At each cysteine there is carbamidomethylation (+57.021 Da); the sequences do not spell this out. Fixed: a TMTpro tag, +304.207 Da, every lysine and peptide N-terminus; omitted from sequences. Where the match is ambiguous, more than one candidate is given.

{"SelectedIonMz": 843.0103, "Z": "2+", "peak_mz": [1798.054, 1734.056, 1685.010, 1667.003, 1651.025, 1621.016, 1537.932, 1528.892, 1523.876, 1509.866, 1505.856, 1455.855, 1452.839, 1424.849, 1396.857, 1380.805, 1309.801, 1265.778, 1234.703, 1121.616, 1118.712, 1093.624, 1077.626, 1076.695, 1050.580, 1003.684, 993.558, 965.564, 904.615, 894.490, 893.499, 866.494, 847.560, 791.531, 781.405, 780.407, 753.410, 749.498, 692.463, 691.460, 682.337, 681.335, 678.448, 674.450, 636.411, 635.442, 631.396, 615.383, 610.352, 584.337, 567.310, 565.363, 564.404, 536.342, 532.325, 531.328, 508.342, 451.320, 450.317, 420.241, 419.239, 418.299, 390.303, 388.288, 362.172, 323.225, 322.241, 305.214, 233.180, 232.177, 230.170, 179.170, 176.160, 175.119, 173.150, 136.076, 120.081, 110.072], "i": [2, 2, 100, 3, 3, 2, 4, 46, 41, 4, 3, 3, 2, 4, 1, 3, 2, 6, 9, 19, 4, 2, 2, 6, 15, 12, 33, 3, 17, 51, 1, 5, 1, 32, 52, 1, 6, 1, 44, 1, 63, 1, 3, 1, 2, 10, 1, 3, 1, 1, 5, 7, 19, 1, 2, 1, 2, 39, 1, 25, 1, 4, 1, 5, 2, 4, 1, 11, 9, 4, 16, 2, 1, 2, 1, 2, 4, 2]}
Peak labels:
m/z 451.320: y1 +K
m/z 564.404: y2 +L
m/z 635.442: y3 +A
m/z 692.463: y4 +G
m/z 791.531: y5 +V
m/z 904.615: y6 +I
m/z 1003.684: y7 +V
m/z 1118.712: y8 +D
m/z 1265.778: y9 +F
m/z 420.241: b1 +D
m/z 567.310: b2 +F
m/z 682.337: b3 +D
m/z 781.405: b4 +V
m/z 894.490: b5 +I
m/z 993.558: b6 +V
m/z 1050.580: b7 +G
m/z 1121.616: b8 +A
m/z 1234.703: b9 +L
m/z 674.450: y4-H2O
m/z 753.410: a4
m/z 866.494: a5
m/z 965.564: a6
m/z 1093.624: a8
m/z 1685.010: prec
m/z 362.172: int. FDV
m/z 120.081: immonium F
m/z 305.214: tag ion
Best hit: DFDVIVGALK
ID confidence: confident, 99%
Competing matches: none
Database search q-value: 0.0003
Source protein: Lupus La protein (SSB, A0A9F2R6I9)
Position in protein: 64-73
Taxon: Python bivittatus
Order taken from the database: none

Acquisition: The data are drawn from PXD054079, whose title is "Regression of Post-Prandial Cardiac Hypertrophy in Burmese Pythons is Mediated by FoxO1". Material from Python bivittatus was analysed. Conditions of this sample: material: heart ventricle tissue; mixed: pooled feeding timepoints (TMT multiplex). The digestion used trypsin. Spectrometer: Q Exactive HF-X. Peaks come from MaxQuant's processed lists, in which most multiply charged fragments are given as 1+.